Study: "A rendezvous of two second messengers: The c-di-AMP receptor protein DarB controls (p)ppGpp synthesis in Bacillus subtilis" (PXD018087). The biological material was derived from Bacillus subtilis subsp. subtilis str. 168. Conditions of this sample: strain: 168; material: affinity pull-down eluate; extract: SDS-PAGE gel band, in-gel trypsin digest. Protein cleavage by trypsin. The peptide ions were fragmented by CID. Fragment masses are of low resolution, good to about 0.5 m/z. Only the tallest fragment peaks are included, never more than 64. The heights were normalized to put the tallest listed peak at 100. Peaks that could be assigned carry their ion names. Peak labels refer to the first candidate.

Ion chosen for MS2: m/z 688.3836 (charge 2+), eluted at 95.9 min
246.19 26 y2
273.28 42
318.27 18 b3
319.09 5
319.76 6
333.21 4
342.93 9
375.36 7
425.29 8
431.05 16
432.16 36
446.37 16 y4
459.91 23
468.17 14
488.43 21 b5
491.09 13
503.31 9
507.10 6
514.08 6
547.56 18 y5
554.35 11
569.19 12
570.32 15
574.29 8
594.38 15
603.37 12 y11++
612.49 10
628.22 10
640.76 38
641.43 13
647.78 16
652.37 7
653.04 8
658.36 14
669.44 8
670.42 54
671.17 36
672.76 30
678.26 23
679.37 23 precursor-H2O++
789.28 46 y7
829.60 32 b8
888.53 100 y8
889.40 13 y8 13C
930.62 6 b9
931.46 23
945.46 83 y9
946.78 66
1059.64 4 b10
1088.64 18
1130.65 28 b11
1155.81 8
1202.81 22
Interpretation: GLFIGVELTEAAR
Chance of being right: 0.99
Modifications: none
Molecular formula: C62H102N16O19
Share of listed intensity explained: 40%
Cleavages seen: 9 of 12
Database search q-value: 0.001
Taxon: Bacillus subtilis